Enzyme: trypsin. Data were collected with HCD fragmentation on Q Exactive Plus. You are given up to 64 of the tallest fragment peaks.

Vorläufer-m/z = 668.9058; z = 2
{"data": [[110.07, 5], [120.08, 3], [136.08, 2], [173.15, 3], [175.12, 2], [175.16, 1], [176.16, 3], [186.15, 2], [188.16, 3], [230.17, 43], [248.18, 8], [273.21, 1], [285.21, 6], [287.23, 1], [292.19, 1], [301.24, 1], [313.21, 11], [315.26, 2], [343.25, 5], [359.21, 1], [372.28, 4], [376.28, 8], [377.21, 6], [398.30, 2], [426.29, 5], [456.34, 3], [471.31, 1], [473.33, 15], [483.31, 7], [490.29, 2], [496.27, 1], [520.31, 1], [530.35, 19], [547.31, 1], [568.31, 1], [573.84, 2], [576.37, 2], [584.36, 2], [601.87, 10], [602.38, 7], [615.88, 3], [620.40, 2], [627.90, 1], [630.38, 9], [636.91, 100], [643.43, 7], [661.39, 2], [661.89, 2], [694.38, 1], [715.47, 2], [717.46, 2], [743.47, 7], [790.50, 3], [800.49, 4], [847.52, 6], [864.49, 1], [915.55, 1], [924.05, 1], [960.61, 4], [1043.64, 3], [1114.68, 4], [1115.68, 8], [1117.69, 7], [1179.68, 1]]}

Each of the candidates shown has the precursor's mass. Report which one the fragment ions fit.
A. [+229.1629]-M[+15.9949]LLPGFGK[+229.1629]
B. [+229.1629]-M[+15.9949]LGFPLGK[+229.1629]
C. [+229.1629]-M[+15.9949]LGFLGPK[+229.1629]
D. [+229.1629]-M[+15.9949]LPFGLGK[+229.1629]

[+229.1629]-M[+15.9949]LGFLGPK[+229.1629] (C).

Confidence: 99%
Ions assigned: 376.28 is y1; 473.33 is y2; 530.35 is y3; 643.43 is y4; 790.50 is y5; 847.52 is y6; 960.61 is y7; 377.21 is b1; 490.29 is b2; 547.31 is b3; 694.38 is b4; 864.49 is b6; 426.29 is b2-CH4SO; 483.31 is b3-CH4SO; 630.38 is b4-CH4SO; 743.47 is b5-CH4SO; 800.49 is b6-CH4SO; 636.91 is precursor-CH4SO²⁺; 120.08 is F immonium; 230.17 is cleaved tag